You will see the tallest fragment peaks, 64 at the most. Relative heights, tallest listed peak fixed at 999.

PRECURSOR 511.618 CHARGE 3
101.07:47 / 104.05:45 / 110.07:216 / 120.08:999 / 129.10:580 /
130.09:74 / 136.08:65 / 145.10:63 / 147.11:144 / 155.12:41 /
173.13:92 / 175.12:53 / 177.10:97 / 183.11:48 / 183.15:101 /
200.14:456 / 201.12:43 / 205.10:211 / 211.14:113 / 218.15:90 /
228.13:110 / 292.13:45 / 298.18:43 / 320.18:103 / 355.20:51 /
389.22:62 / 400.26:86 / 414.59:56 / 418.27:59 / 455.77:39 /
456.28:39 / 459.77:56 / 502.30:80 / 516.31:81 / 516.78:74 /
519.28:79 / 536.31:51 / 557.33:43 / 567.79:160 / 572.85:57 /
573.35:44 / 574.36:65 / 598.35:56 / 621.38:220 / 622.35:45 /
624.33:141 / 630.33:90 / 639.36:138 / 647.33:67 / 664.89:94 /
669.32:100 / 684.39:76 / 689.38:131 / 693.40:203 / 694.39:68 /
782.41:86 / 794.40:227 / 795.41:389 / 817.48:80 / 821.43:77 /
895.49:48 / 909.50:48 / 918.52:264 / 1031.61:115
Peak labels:
- 129.10: y1-H2O
- 130.09: y1-NH3
- 136.08: imm Y
- 145.10: a2
- 147.11: y1
- 400.26: y4
Sequence: TADLKGGVLYDPVGK (confidence 0.60)
Neutral mass: 1531.832 Da
Looks chimeric with: FGSPLITKDGVTVAK, charge 3, m/z 511.63; its peaks: b2 205.10, y2 218.15, b3 292.13, y4 418.27, y6 574.36, y7 689.38, y8 817.48, y10 1031.61

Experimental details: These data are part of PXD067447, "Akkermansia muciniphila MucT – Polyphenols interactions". The sample material stems from Akkermansia muciniphila ATCC BAA-835. Conditions of this sample: strain: MucT (ATCC BAA-835); material: cells; medium: basal medium; treatment: vehicle control; time: 21 h. Enzymatic digestion was performed using trypsin. The peptide ions were fragmented by HCD; the mass spectrometer was Orbitrap Exploris 480.